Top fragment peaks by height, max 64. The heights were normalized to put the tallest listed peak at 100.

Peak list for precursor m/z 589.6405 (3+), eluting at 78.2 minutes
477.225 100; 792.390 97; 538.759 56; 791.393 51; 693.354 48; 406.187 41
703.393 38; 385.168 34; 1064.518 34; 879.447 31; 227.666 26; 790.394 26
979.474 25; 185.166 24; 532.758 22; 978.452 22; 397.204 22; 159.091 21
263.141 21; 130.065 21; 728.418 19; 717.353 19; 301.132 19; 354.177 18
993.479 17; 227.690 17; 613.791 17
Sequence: APGQPELWNALLAAC[+57.0215]R, strong, 90%
Chemical formula: C78H123N23O22S; Mass error: +3.6 ppm; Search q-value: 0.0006; From protein: tRNA endonuclease ANKZF1 (ANKZF1, Q9H8Y5); Taxon: Homo sapiens; Stretches of unproven order: A1-Q4, P5-L7, W8-N9, A14-R16
Identified fragments:
mz,ion
159.091,Imm-W
301.132,internal WN
354.177,b4
406.187,y3
477.225,y4
693.354,b7
703.393,y6
791.393,y14-NH3 2+
993.479,b9
1064.518,b10

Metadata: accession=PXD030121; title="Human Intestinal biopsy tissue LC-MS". Derived from Homo sapiens. Sample details: material: colon biopsy tissue; clinical group: severe ulcerative colitis; treatment: none (no infliximab history). The sample was digested using trypsin. Instrument = Orbitrap Exploris 480; fragmentation = HCD.